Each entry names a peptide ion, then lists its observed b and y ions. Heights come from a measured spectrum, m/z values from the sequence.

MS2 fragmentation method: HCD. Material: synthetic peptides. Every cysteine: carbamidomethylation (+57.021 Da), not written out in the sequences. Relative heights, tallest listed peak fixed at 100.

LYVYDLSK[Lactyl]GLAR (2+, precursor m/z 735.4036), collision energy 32
175.119[55] (y1)
246.156[6] (y2)
277.155[100] (b2)
352.208[2] (y6²⁺)
359.240[4] (y3)
376.223[18] (b3)
408.751[1] (y7²⁺)
416.262[19] (y4)
466.264[1] (y8²⁺)
539.286[6] (b4)
547.796[1] (y9²⁺)
556.287[1] (b9²⁺)
616.378[9] (y5)
648.348[1] (b11²⁺)
678.862[3] (y11²⁺)
703.410[32] (y6)
816.494[29] (y7)
931.521[38] (y8)
1094.584[63] (y9)
1193.652[30] (y10)

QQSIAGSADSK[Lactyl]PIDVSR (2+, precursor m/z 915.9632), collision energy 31
175.119[26] (y1)
257.124[54] (b2)
262.151[31] (y2)
344.156[18] (b3)
361.219[56] (y3)
457.241[8] (b4)
476.246[20] (y4)
528.278[4] (b5)
585.299[4] (b6)
589.330[3] (y5)
672.331[2] (b7)
686.383[100] (y6)
687.847[9] (y13²⁺)
743.368[1] (b8)
744.389[3] (y14²⁺)
858.395[5] (b9)
886.499[14] (y7)
945.427[1] (b10)
973.531[37] (y8)
1088.558[34] (y9)
1159.595[25] (y10)
1246.627[14] (y11)
1303.649[75] (y12)
1374.686[64] (y13)
1487.770[5] (y14)
1574.802[22] (y15)

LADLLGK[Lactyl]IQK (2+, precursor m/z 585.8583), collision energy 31
147.113[100] (y1)
185.128[37] (b2)
275.171[11] (y2)
300.155[84] (b3)
323.200[1] (y5²⁺)
379.742[3] (y6²⁺)
388.255[11] (y3)
392.234[20] (b7²⁺)
413.239[24] (b4)
436.284[2] (y7²⁺)
526.324[5] (b5)
588.372[5] (y4)
645.393[63] (y5)
758.477[46] (y6)
783.461[10] (b7)
871.561[12] (y7)
896.545[1] (b8)
986.588[38] (y8)
1057.625[15] (y9)

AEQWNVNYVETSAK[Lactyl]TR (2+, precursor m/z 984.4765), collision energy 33
175.119[29] (y1)
201.087[21] (b2)
276.167[21] (y2)
476.283[16] (y3)
547.320[12] (y4)
634.352[27] (y5)
735.400[45] (y6)
864.442[77] (y7)
963.511[75] (y8)
1126.574[100] (y9)

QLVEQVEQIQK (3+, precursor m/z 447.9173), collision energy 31
138.089[2] (y2²⁺)
147.113[68] (y1)
194.631[4] (y3²⁺)
242.150[100] (b2)
275.171[25] (y2)
341.218[21] (b3)
388.255[16] (y3)
470.261[11] (b4)
516.314[29] (y4)
598.320[19] (b5)
645.357[61] (y5)
697.388[7] (b6)
744.425[12] (y6)
826.430[1] (b7)
954.489[1] (b8)

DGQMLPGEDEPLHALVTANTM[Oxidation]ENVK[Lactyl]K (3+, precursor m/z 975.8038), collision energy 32
147.113[6] (y1)
173.056[10] (b2)
301.114[100] (b3)
347.229[19] (y2)
432.155[35] (b4)
446.297[4] (y3)
469.237[7] (y7²⁺)
545.239[19] (b5)
560.340[10] (y4)
561.777[1] (y9²⁺)
612.300[2] (y10²⁺)
661.835[1] (y11²⁺)
689.383[4] (y5)
699.313[1] (b7)
822.425[1] (y14²⁺)
836.418[2] (y6)
927.493[4] (y16²⁺)
937.466[7] (y7)
943.383[1] (b9)
992.014[2] (y17²⁺)
994.973[1] (b19²⁺)
1045.497[1] (b20²⁺)
1049.528[2] (y18²⁺)
1051.509[3] (y8)
1119.014[1] (b21²⁺)
1122.546[6] (y9)
1142.560[4] (y20²⁺)
1191.086[47] (y21²⁺)
1223.594[6] (y10)
1247.628[5] (y22²⁺)
1313.149[1] (y23²⁺)
1322.662[7] (y11)
1435.746[6] (y12)
1506.783[2] (y13)
1603.742[1] (b15)
1643.842[1] (y14)
1853.979[1] (y16)
1874.895[1] (b18)

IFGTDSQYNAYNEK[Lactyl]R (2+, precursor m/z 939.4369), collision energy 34
175.119[26] (y1)
261.160[28] (b2)
318.181[7] (b3)
375.235[35] (y2)
504.278[14] (y3)
534.256[5] (b5)
618.321[35] (y4)
781.384[45] (y5)
852.421[46] (y6)
966.464[100] (y7)
1129.527[97] (y8)
1257.586[36] (y9)
1344.618[64] (y10)
1459.645[29] (y11)
1560.693[8] (y12)
1617.714[51] (y13)

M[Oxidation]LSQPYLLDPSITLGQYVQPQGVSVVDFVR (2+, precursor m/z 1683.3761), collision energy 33
175.119[21] (y1)
261.127[71] (b2)
348.159[12] (b3)
421.256[56] (y3)
476.217[25] (b4)
536.283[17] (y4)
635.351[10] (y5)
736.333[12] (b6)
821.452[26] (y7)
849.417[13] (b7)
962.502[9] (b8)
977.541[18] (y9)
1202.629[100] (y22²⁺)
1202.653[100] (y11)
1330.711[18] (y12)
1429.780[13] (y13)
1592.843[9] (y14)
1992.055[9] (y18)

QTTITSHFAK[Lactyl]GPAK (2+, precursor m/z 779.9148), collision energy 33
147.113[19] (y1)
218.150[6] (y2)
230.114[41] (b2)
315.203[31] (y3)
331.161[14] (b3)
372.224[71] (y4)
464.256[12] (y8²⁺)
507.772[9] (y9²⁺)
558.296[13] (y10²⁺)
572.340[39] (y5)
614.838[5] (y11²⁺)
643.377[43] (y6)
665.362[16] (y12²⁺)
715.886[12] (y13²⁺)
769.384[3] (b7)
790.446[53] (y7)
916.452[8] (b8)
927.505[46] (y8)
987.489[14] (b9)
1014.537[64] (y9)
1115.584[100] (y10)
1187.605[6] (b10)
1228.668[24] (y11)
1244.627[5] (b11)
1329.716[44] (y12)
1412.717[4] (b13)
1430.764[7] (y13)